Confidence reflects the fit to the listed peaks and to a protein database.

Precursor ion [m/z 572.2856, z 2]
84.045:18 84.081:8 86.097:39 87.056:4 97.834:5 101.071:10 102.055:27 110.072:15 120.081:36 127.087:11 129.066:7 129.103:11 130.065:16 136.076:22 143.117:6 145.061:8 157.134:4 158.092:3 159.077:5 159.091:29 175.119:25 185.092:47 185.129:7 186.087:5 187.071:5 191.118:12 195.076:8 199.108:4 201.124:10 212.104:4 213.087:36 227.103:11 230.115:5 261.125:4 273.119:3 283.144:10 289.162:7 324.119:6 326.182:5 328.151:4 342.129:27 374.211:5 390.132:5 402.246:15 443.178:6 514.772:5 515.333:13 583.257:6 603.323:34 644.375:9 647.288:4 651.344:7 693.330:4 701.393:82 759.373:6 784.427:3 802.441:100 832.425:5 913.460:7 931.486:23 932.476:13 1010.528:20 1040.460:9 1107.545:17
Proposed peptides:
  DPETGEILNR [0.99]
Chemical formula: C47H78N14O19
Calculated mass: 1142.5568 Da
Precursor error: -0.1 ppm
Matched intensity: 60%
Peak labels: y1 175.119 | y2 289.162 | y3 402.246 | y4 515.333 | y5 644.375 | y6 701.393 | y7 802.441 | y8 931.486 | y9²⁺ 514.772 | b2 213.087 | b3 342.129 | b4 443.178 | y1-NH3 158.092 | y7-H2O 784.427 | y9-H2O 1010.528 | b2-H2O 195.076 | b3-H2O 324.119 | a2 185.092 | TG internal 159.077 | GE internal 187.071 | PE-CO internal 199.108 | PE internal 227.103 | PET internal 328.151 | imm E-H2O 84.045 | imm L/I 86.097 | imm N 87.056 | imm E 102.055

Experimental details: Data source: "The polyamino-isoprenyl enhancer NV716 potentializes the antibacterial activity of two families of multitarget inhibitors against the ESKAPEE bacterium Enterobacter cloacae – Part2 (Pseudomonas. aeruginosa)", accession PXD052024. The sample originates from Pseudomonas aeruginosa BWHPSA046. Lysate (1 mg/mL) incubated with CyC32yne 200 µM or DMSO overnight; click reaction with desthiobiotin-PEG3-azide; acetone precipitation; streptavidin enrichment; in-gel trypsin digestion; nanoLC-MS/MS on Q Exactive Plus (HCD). Conditions of this sample: strain: PAO1; material: total cell lysate; extract: streptavidin enrichment of desthiobiotin-clicked proteins. Proteins were cut into peptides with trypsin. Spectra from Q Exactive Plus. Note that fragments of known charge are reported as if singly charged.